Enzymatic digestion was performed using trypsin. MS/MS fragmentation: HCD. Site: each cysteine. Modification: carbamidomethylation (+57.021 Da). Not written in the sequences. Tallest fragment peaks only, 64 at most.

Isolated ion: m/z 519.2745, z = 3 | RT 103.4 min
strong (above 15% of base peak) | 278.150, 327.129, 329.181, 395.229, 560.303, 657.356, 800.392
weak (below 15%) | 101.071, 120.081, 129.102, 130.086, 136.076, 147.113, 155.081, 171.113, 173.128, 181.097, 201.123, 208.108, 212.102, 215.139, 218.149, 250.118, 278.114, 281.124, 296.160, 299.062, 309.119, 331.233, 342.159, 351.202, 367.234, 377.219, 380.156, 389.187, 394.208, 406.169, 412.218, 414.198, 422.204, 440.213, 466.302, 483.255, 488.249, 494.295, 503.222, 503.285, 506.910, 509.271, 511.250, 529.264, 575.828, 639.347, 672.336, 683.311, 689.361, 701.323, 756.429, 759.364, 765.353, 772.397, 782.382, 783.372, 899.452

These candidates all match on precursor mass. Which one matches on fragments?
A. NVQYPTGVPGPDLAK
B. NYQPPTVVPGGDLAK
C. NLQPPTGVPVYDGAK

Choice B, NYQPPTVVPGGDLAK. Matches among the b and y ions: 3 for A, 15 for B and 2 for C.

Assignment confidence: 0.99
Annotation: 101.07 is imm Q, 129.10 is y1-H2O, 130.09 is y1-NH3, 136.08 is imm Y, 147.11 is y1, 155.08 is internal PG, 201.12 is y2-NH3, 212.10 is internal PGG, 218.15 is y2, 250.12 is a2, 278.11 is b2, 278.15 is internal PPT-H2O, 296.16 is internal PPT, 327.13 is internal PGGD, 329.18 is y7²⁺, 331.23 is y3, 395.23 is internal PPTV, 406.17 is b3, 440.21 is internal PGGDL, 494.30 is internal PPTVV, 503.22 is b4, 503.29 is y5, 511.25 is internal PGGDLA, 560.30 is y6, 575.83 is y12²⁺, 639.35 is y7-H2O, 657.36 is y7, 683.31 is b6-H2O, 701.32 is b6, 756.43 is y8, 772.40 is a7, 782.38 is b7-H2O, 783.37 is b7-NH3, 800.39 is b7, 899.45 is b8